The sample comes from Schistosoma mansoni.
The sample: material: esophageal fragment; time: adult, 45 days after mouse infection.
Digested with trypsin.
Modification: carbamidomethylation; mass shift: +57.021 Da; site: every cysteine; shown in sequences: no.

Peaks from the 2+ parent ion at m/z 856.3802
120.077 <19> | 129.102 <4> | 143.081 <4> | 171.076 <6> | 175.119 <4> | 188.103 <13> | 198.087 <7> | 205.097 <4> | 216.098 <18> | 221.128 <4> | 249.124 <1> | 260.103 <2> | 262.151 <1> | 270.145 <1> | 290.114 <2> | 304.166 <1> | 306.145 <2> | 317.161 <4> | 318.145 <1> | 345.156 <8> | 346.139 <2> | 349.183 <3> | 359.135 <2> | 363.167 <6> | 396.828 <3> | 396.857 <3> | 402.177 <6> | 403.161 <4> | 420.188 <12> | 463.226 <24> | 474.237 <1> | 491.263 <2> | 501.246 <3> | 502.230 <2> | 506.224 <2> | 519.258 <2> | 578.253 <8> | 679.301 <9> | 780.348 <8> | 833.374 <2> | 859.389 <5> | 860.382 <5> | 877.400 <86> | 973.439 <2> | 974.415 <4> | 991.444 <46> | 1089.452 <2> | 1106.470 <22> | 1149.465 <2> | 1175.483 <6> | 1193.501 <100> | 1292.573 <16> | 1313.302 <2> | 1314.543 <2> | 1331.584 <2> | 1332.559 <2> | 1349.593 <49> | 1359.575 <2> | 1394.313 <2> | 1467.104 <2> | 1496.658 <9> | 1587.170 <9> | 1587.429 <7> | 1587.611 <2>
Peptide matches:
- NTFGVSDNPTTDNSSR - 0.99
Elemental formula: C68H106N22O30
Theoretical neutral mass: 1710.7445 Da
Intensity explained: 86%
Bonds covered: 14 of 15
Protein: Putative heat shock protein 70 (Hsp70)-interacting protein (A0A3Q0KH17)
Species: Schistosoma mansoni
Measured neutral mass: 1710.746 Da
Order taken from the database: N1-T2
Identified fragments: 175.119 [y1] | 262.151 [y2] | 349.183 [y3] | 463.226 [y4] | 578.253 [y5] | 679.301 [y6] | 780.348 [y7] | 877.400 [y8] | 991.444 [y9] | 1106.470 [y10] | 1193.501 [y11] | 1292.573 [y12] | 1349.593 [y13] | 1496.658 [y14] | 216.098 [b2] | 363.167 [b3] | 420.188 [b4] | 519.258 [b5] | 859.389 [y8-H2O] | 860.382 [y8-NH3] | 973.439 [y9-H2O] | 974.415 [y9-NH3] | 1089.452 [y10-NH3] | 1175.483 [y11-H2O] | 1331.584 [y13-H2O] | 1332.559 [y13-NH3] | 198.087 [b2-H2O] | 345.156 [b3-H2O] | 346.139 [b3-NH3] | 402.177 [b4-H2O] | 403.161 [b4-NH3] | 501.246 [b5-H2O] | 502.230 [b5-NH3] | 188.103 [a2] | 491.263 [a5] | 205.097 [FG internal] | 221.128 [TF-CO internal] | 249.124 [TF internal] | 304.166 [FGV internal] | 306.145 [TFG internal]